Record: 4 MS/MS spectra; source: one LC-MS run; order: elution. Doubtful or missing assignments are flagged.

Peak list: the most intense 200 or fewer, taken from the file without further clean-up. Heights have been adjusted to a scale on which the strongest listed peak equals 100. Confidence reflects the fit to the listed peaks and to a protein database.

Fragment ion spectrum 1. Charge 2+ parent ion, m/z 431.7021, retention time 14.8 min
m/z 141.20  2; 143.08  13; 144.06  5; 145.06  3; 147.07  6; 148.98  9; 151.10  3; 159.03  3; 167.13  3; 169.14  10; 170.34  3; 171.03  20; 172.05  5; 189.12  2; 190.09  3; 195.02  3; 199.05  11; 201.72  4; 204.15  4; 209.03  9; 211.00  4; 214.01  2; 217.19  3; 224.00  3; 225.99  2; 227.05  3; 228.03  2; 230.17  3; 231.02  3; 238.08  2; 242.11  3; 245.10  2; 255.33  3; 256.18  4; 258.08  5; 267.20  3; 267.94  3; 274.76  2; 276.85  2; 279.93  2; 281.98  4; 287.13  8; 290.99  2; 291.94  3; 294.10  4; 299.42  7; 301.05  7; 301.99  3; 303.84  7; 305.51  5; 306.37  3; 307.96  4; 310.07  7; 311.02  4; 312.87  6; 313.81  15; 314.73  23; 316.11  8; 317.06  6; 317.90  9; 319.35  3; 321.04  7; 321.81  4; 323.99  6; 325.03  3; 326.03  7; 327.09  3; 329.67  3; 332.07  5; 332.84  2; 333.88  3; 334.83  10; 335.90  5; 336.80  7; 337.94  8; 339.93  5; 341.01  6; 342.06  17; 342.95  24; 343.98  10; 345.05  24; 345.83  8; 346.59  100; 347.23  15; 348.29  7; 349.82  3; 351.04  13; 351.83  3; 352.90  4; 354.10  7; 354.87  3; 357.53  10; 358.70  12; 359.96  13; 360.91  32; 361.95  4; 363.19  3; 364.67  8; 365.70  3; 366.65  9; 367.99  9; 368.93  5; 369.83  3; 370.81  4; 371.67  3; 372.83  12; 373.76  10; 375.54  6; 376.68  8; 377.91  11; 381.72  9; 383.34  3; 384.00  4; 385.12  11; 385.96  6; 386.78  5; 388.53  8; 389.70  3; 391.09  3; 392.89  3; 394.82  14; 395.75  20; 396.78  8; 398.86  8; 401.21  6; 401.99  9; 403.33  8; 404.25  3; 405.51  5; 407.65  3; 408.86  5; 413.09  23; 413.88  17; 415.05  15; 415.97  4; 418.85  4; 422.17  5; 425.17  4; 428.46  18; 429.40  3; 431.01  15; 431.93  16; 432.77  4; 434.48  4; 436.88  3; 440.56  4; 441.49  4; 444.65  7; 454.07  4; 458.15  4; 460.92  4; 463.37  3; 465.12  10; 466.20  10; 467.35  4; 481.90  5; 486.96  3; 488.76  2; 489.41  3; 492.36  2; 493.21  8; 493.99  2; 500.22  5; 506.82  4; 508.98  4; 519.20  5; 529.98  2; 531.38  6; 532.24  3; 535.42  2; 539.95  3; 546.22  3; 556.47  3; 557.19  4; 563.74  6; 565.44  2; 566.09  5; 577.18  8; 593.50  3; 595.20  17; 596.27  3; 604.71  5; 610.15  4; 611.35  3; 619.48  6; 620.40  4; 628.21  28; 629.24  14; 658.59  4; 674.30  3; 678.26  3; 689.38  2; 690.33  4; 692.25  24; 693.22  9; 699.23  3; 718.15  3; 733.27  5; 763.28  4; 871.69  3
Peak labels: -
Rank 1: no reliable match
Neutral mass: 861.390 Da

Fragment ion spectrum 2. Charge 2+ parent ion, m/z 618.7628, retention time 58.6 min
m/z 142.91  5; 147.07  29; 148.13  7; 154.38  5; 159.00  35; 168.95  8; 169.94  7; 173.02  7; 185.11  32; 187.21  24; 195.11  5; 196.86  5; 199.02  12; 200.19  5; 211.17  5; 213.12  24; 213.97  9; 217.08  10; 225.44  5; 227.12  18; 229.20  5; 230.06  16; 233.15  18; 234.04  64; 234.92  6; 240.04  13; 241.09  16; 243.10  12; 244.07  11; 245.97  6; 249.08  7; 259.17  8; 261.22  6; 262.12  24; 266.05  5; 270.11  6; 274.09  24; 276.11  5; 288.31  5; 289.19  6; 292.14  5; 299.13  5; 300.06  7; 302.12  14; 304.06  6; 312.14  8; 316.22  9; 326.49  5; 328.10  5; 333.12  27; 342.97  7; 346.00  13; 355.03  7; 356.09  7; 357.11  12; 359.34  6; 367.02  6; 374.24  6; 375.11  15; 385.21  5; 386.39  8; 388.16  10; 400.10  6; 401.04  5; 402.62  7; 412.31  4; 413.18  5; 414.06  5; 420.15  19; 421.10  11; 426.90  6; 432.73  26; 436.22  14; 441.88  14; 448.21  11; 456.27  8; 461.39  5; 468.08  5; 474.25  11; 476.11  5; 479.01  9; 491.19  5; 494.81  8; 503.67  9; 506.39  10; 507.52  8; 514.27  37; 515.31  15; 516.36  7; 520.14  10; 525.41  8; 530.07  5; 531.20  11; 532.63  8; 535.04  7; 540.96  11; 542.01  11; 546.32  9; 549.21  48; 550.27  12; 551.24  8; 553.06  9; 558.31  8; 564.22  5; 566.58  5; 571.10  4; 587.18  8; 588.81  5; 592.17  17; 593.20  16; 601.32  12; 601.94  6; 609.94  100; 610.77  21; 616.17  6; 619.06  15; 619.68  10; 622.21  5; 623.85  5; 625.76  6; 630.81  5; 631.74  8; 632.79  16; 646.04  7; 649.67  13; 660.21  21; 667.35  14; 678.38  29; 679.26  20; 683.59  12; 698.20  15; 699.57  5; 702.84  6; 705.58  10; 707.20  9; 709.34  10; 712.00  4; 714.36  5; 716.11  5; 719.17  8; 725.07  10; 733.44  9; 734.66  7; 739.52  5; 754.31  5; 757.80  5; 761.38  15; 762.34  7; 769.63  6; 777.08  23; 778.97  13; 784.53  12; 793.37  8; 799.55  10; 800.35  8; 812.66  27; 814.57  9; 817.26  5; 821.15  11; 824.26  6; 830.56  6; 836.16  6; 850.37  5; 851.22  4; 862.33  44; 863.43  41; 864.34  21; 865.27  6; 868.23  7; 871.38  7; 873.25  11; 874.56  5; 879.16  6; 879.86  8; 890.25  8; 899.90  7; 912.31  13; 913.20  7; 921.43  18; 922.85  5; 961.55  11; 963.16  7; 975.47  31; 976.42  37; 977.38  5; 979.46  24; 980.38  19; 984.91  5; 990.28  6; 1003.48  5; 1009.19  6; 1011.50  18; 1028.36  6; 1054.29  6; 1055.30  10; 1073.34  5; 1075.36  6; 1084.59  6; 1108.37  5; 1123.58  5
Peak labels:
- 147.07: y1+
- 159.00: imm W
- 230.06: a2+
- 240.04: b2-H2O+
- 241.09: b2-NH3+
- 333.12: y2+
- 420.15: y3+
- 531.20: y4-H2O+ or a4+
- 549.21: y4+
- 550.27: y4+ isotope
- 609.94: p-H2O++
- 660.21: y5-H2O+ or a5+
- 678.38: y5+
- 817.26: b6+
- 864.34: y6+
- 865.27: y6+ isotope
- 979.46: y7+
- 1073.34: b8-NH3+
- 1108.37: y8+
Rank 1: QEDWEESWK
Match confidence: 0.98
Neutral mass: 1235.511 Da

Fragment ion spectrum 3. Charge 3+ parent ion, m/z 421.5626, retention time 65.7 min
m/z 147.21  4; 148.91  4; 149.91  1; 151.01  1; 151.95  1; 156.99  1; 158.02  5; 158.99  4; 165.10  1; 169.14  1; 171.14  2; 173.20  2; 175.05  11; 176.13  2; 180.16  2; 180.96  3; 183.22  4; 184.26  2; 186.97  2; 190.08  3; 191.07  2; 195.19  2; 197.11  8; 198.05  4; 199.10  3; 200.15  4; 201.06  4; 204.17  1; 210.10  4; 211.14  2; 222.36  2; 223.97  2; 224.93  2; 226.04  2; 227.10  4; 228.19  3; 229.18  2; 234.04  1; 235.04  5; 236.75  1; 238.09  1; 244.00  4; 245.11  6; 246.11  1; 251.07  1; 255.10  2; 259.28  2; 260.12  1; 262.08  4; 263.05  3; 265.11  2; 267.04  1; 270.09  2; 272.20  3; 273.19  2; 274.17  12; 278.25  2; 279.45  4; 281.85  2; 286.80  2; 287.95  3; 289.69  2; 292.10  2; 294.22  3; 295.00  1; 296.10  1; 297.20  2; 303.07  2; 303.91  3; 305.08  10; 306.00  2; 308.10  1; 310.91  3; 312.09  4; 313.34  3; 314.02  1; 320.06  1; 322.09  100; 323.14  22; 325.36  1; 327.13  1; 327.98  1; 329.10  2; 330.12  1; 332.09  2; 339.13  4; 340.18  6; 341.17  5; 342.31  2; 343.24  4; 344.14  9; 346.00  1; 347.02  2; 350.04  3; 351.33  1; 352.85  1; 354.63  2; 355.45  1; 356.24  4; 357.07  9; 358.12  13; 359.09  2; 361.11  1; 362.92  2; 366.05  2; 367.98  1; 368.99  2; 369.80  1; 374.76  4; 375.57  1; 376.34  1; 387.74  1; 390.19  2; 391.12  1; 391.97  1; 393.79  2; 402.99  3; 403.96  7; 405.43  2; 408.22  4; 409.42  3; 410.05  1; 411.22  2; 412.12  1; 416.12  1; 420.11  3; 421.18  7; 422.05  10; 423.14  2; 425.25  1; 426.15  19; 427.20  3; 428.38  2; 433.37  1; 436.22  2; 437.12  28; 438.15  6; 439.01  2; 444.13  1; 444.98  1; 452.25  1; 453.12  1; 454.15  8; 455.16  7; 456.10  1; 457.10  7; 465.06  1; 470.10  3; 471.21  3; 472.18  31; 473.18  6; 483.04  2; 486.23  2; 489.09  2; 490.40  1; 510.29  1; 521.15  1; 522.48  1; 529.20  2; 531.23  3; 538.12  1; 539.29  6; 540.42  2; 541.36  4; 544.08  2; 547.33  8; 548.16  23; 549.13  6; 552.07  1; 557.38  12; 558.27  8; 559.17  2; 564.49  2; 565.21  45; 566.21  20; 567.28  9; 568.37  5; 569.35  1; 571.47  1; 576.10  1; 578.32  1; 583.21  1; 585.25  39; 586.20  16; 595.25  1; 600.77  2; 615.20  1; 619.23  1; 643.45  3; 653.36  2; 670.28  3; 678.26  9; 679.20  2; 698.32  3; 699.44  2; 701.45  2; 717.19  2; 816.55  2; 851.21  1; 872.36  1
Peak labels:
- 175.05: y1+
- 200.15: a2+
- 305.08: y2-NH3+
- 322.09: y2+
- 357.07: b3+
- 437.12: y3+
- 438.15: y3+ isotope
- 454.15: b4-H2O+ or y7++
- 472.18: b4+
- 473.18: b4+ isotope
- 548.16: y4-NH3+
- 549.13: y4-NH3+ isotope
- 565.21: y4+
- 566.21: y4+ isotope
- 585.25: b5+
- 586.20: b5+ isotope
- 678.26: y5+
- 679.20: y5+ isotope
- 698.32: b6+
Rank 1: KVEDILQDFR
Match confidence: 0.95
Neutral mass: 1261.666 Da

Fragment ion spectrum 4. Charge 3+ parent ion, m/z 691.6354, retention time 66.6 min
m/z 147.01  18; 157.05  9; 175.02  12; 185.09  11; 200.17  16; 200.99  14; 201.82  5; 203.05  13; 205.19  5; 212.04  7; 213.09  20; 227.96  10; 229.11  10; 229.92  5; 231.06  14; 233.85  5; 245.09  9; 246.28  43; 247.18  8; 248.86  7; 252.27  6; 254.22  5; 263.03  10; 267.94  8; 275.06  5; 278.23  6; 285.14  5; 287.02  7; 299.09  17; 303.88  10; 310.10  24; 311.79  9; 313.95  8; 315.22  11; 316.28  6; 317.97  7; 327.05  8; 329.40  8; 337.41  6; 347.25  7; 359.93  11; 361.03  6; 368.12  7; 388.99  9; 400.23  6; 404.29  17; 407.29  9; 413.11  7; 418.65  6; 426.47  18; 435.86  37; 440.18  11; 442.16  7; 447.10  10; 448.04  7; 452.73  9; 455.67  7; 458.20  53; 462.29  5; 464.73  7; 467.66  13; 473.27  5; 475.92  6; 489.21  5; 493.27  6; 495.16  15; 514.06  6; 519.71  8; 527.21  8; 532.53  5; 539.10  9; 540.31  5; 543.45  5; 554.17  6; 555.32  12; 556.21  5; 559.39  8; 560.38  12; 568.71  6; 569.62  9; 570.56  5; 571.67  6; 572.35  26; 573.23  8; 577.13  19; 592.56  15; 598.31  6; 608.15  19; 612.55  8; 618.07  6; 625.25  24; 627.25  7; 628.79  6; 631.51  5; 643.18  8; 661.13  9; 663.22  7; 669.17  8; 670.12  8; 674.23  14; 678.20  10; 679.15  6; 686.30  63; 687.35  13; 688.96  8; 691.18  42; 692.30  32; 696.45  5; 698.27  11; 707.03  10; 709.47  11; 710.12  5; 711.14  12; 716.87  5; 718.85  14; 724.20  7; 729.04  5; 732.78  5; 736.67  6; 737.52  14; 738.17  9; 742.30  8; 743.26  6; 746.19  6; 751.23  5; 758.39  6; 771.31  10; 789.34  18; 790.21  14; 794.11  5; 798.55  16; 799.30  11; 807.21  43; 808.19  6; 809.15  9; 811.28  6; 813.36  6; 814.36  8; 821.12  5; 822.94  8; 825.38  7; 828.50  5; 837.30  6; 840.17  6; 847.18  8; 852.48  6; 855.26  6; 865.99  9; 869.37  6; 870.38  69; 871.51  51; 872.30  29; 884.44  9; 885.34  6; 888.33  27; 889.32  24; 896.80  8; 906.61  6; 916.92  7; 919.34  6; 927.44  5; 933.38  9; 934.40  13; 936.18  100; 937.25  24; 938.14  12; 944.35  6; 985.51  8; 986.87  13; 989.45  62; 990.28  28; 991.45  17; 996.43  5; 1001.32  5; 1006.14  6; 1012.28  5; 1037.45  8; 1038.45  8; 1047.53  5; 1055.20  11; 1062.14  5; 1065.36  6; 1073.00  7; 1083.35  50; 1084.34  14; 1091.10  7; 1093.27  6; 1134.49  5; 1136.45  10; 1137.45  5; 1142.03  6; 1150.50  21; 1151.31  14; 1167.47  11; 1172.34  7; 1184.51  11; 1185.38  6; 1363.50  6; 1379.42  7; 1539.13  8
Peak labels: -
Rank 1: none found
Neutral mass: 2071.884 Da

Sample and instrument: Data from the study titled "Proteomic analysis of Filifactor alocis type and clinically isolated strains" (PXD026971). Taxonomy: Filifactor alocis. Conditions of this sample: material: cells; medium: fastidious anaerobe agar; time: 3 days; extract: tryptic digest (PreOmics iST). The sample was digested using trypsin. The instrument was Orbitrap Fusion, and the fragmentation method was HCD. Low-resolution MS/MS; allow 0.5 m/z on fragment masses.